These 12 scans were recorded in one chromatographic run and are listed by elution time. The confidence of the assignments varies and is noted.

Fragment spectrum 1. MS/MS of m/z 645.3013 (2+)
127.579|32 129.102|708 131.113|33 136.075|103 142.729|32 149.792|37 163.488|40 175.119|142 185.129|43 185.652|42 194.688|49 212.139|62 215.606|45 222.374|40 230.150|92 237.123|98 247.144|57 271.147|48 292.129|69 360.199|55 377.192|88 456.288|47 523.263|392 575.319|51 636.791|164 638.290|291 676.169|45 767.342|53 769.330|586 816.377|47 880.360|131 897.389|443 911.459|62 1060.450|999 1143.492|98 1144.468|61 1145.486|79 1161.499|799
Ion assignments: 175.12 (y1), 360.20 (y3), 523.26 (y4), 638.29 (y5), 769.33 (y6), 897.39 (y7), 1060.45 (y8), 1161.50 (y9), 230.15 (b2), 767.34 (b6), 880.36 (y7-NH3), 1143.49 (y9-H2O), 1144.47 (y9-NH3), 212.14 (b2-H2O), 636.79 (precursor-NH3++), 292.13 (int YQ), 136.08 (immonium Y)
Candidate peptides:
#1 KTYQMDYANR (near certain)
PTMs: none
Chemical formula: C55H84N16O18S
Intensity explained: 72%
Order not fixed by the main ion series: A8-N9

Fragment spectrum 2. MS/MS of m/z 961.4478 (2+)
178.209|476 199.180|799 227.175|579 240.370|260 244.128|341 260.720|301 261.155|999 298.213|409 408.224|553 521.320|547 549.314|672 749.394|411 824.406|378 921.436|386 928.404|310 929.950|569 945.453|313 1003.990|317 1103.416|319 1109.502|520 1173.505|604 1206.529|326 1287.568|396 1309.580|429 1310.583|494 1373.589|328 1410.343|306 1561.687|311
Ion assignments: 261.16 (y2), 408.22 (y3), 749.39 (y6), 1373.59 (y12), 227.18 (b2), 298.21 (b3), 549.31 (b5), 824.41 (b8), 1173.51 (b11), 244.13 (y2-NH3), 1309.58 (y12-CH4SO), 1109.50 (b11-CH4SO), 199.18 (a2), 521.32 (a5), 1310.58 (y12-CH4SO isotope)
Candidate peptides:
#1 IIANHSGMSM(ox)DINNFNK (toss-up)
#2 IIANHSGM(ox)SMDINNFNK (long shot)

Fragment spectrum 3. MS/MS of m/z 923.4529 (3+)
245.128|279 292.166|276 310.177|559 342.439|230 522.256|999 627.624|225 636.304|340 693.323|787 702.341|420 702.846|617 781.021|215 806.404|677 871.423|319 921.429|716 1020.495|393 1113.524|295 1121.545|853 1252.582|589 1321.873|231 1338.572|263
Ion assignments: 310.18 (y2), 522.26 (y4), 636.30 (y5), 693.32 (y6), 806.40 (y7), 921.43 (y8), 1020.50 (y9), 1121.55 (y10), 1252.58 (y11), 292.17 (b2), 702.34 (b13++), 702.85 (b13++ isotope)
Candidate peptides:
#1 KYPEHAHANLAGNIMTVDIGNPDYK (very likely)
PTMs: none
Chemical formula: C122H186N34O38S
Intensity explained: 78%
Order not fixed by the main ion series: K1-Y2, P3-N13, P22-D23, Y24-K25

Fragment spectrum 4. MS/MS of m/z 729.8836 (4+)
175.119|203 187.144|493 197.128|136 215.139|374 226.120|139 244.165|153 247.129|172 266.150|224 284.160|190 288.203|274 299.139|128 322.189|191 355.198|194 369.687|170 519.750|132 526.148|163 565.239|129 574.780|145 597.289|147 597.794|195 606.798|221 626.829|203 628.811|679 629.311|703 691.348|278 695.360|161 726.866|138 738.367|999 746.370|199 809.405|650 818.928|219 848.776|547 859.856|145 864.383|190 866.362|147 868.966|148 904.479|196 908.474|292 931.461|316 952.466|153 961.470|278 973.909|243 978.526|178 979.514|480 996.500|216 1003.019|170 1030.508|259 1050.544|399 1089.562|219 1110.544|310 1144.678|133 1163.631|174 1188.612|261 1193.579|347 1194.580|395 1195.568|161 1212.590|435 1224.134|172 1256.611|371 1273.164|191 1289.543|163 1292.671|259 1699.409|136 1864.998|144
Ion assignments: 738.37 (y6), 369.69 (y6++), 809.41 (y7), 908.47 (y8), 979.51 (y9), 1050.54 (y10), 1163.63 (y11), 1292.67 (y12), 1003.02 (y18++), 1188.61 (y22++), 1224.13 (y23++), 848.78 (y24+++), 215.14 (b2), 197.13 (b2-H2O), 284.16 (b3-H2O), 355.20 (b4-H2O), 187.14 (a2), 226.12 (int PAG)
Candidate peptides:
#1 LTSAPAGTNVNVYAHKEIAAVAPYTTEK (very likely)
PTMs: none
Chemical formula: C130H206N34O42
Intensity explained: 37%
Order not fixed by the main ion series: L1-T2, S3-A4, G7-V10, N11-K16, P23-K28

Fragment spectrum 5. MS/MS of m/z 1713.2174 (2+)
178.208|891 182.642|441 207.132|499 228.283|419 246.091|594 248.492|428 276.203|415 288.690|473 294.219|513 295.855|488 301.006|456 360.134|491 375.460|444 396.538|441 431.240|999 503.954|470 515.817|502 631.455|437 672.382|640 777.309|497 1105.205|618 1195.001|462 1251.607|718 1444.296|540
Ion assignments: 431.24 (y3), 672.38 (y6), 1251.61 (y11), 246.09 (b2), 360.13 (b3)
Candidate peptides:
#1 NMNFTNANNSSTVM(ox)SDAEDDNTNSYGALHFK (toss-up)

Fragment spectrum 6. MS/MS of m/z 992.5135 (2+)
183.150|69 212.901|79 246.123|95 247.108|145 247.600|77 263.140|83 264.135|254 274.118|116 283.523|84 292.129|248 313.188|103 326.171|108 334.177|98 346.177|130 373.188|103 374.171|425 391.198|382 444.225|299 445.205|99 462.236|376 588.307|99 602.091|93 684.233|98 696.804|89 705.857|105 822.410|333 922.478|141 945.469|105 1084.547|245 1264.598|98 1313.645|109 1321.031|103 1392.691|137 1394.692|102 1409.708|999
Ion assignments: 822.41 (y8), 1084.55 (y10), 1409.71 (y13), 292.13 (b2), 391.20 (b3), 462.24 (b4), 1392.69 (y13-NH3), 274.12 (b2-H2O), 373.19 (b3-H2O), 374.17 (b3-NH3), 444.23 (b4-H2O), 445.21 (b4-NH3), 264.14 (a2), 263.14 (int YV), 326.17 (int PID), 334.18 (int YVA), 588.31 (int PIDYV)
Candidate peptides:
#1 QYVAIPIDYVGKGDGFNK (very likely)
PTMs: none
Chemical formula: C92H138N22O27
Intensity explained: 71%
Order not fixed by the main ion series: Q1-Y2, P6-D8, Y9-V10, G11-K18

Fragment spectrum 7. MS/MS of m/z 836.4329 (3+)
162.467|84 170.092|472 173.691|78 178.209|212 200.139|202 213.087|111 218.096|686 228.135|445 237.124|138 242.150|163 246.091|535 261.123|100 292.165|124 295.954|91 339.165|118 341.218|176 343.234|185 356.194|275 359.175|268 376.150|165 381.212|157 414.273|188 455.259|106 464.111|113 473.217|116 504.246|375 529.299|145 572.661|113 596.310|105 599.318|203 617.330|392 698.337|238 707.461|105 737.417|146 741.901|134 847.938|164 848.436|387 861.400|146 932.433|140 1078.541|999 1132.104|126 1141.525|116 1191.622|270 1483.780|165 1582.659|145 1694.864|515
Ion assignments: 381.21 (y3), 737.42 (y6), 1078.54 (y9), 1191.62 (y10), 596.31 (y10++), 741.90 (y12++), 1694.86 (y14), 847.94 (y14++), 246.09 (b2), 359.18 (b3), 473.22 (b4), 200.14 (y2-H2O), 218.10 (a2), 341.22 (int INL), 356.19 (int NLQ), 376.15 (int PDY), 455.26 (int NLQV), 504.25 (int PDYK), 617.33 (int PDYKL), 698.34 (int PEDLDK)
Candidate peptides:
#1 NMINLQVPDYKLPEDLDKYAK (very likely)
PTMs: none
Chemical formula: C113H179N27O35S
Intensity explained: 58%
Order not fixed by the main ion series: N1-M2, L5-V7, P8-D9, Y10-K11, P13-D15, L16-K18, Y19-K21

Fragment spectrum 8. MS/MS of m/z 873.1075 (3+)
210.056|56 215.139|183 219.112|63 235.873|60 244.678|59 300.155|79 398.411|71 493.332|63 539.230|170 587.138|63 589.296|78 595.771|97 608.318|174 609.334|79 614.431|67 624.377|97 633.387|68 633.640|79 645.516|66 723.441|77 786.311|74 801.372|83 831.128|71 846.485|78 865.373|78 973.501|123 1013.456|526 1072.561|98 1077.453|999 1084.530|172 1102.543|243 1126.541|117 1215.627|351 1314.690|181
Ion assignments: 589.30 (y5), 865.37 (y7), 1077.45 (y9), 539.23 (y9++), 595.77 (y10++), 300.16 (b3), 973.50 (b9), 1102.54 (b10), 1215.63 (b11), 608.32 (b11++), 1314.69 (b12), 801.37 (y7-CH4SO), 1013.46 (y9-CH4SO), 1126.54 (y10-CH4SO), 1084.53 (b10-H2O), 215.14 (a2)
Candidate peptides:
#1 EIGYEKPVGELVLLPDM(ox)EQQGEK (very likely)
PTMs: oxidation on M17
Chemical formula: C115H185N27O40S
Intensity explained: 74%
Order not fixed by the main ion series: E1-G3, Y4-G9, P15-D16, M17-E18, Q19-K23

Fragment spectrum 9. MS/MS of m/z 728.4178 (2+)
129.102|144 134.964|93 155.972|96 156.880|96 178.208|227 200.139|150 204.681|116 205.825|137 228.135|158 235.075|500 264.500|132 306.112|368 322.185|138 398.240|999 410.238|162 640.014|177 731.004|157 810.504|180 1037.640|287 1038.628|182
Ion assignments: 398.24 (y4), 810.50 (y8), 1037.64 (y11), 235.08 (b2), 306.11 (b3), 129.10 (y1-H2O), 228.14 (int GAV)
Candidate peptides:
#1 M(ox)SAIGAVSLLVPGPK (very likely)
PTMs: oxidation on M1
Chemical formula: C65H114N16O19S
Intensity explained: 59%
Order not fixed by the main ion series: M1-S2, G5-V7, S8-V11, P12-K15

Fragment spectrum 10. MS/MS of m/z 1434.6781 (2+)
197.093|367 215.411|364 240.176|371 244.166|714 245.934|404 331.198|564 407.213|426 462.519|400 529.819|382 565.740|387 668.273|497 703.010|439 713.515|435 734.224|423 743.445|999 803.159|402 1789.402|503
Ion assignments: 244.17 (y2), 331.20 (y3), 743.45 (y6), 197.09 (b2-NH3)
Candidate peptides:
#1 NVNSGTGAVLMNGYSDSGASQDWLISPK (toss-up)

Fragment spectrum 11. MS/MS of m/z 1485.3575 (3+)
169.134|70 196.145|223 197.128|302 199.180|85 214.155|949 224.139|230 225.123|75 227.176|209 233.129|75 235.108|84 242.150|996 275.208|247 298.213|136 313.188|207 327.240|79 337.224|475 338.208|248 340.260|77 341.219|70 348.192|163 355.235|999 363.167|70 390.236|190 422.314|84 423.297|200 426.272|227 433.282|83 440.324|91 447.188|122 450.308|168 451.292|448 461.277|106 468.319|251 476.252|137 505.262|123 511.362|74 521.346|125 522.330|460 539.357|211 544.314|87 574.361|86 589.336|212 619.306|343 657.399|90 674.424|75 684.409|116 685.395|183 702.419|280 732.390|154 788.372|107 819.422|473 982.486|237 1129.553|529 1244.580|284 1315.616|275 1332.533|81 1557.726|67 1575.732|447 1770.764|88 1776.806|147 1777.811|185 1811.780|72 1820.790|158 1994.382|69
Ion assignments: 275.21 (y2), 390.24 (y3), 505.26 (y4), 619.31 (y5), 732.39 (y6), 819.42 (y7), 982.49 (y8), 1129.55 (y9), 1244.58 (y10), 1315.62 (y11), 1575.73 (y13), 788.37 (y13++), 1776.81 (y15), 242.15 (b2), 355.24 (b3), 468.32 (b4), 539.36 (b5), 702.42 (b6), 1557.73 (y13-H2O), 1811.78 (y32-NH3++), 224.14 (b2-H2O), 225.12 (b2-NH3), 337.22 (b3-H2O), 338.21 (b3-NH3), 450.31 (b4-H2O), 451.29 (b4-NH3), 521.35 (b5-H2O), 522.33 (b5-NH3), 684.41 (b6-H2O), 685.40 (b6-NH3), 214.16 (a2), 327.24 (a3), 440.32 (a4), 511.36 (a5), 674.42 (a6), 199.18 (int IL-CO), 227.18 (int IL), 235.11 (int AY), 298.21 (int LIA), 340.26 (int ILI), 348.19 (int IAY), 447.19 (int PYAD), 461.28 (int LIAY), 1777.81 (y15 isotope)
Candidate peptides:
#1 QILIAYITGATNGWDHNYDALTMDSNPYADFYSINDDKK (very likely)
PTMs: none
Chemical formula: C199H289N49O66S
Intensity explained: 81%
Order not fixed by the main ion series: Q1-I2, I7-D24, S25-N26, P27-Y28

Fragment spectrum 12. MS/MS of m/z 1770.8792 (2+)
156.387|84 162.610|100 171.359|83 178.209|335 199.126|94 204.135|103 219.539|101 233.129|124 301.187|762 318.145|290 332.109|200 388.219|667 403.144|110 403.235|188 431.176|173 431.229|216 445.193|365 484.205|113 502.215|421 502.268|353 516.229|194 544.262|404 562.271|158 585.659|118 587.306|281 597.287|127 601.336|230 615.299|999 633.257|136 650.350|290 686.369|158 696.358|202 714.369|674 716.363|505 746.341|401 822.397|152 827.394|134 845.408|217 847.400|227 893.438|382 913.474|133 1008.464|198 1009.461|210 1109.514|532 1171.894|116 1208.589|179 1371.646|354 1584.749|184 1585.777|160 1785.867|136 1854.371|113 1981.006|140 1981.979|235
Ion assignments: 204.14 (y2), 301.19 (y3), 388.22 (y4), 650.35 (y6), 822.40 (y8), 893.44 (y9), 1008.46 (y10), 1109.51 (y11), 1208.59 (y12), 1371.65 (y13), 1584.75 (y15), 1981.01 (y19), 502.22 (b5), 615.30 (b6), 714.37 (b7), 845.41 (b8), 484.21 (b5-H2O), 597.29 (b6-H2O), 696.36 (b7-H2O), 827.39 (b8-H2O), 587.31 (a6), 686.37 (a7), 318.15 (int PYG), 332.11 (int SDE), 431.18 (int VSDE), 431.23 (int PYGI), 445.19 (int SDEI), 502.27 (int PYGIA), 601.34 (int PYGIAV), 1009.46 (y10 isotope)
Candidate peptides:
#1 AVSDEIVMPYGIAVDPVSLNVYVTDAGDYVSPGK (very likely)
PTMs: none
Chemical formula: C159H246N36O53S
Intensity explained: 69%
Order not fixed by the main ion series: A1-E5, P9-D15, P16-L19, N20-V21, G27-D28, Y29-V30, G33-K34

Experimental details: The sample originates from Flavobacterium johnsoniae UW101. Proteins were subjected to digestion with trypsin. The data come from Orbitrap Fusion Lumos.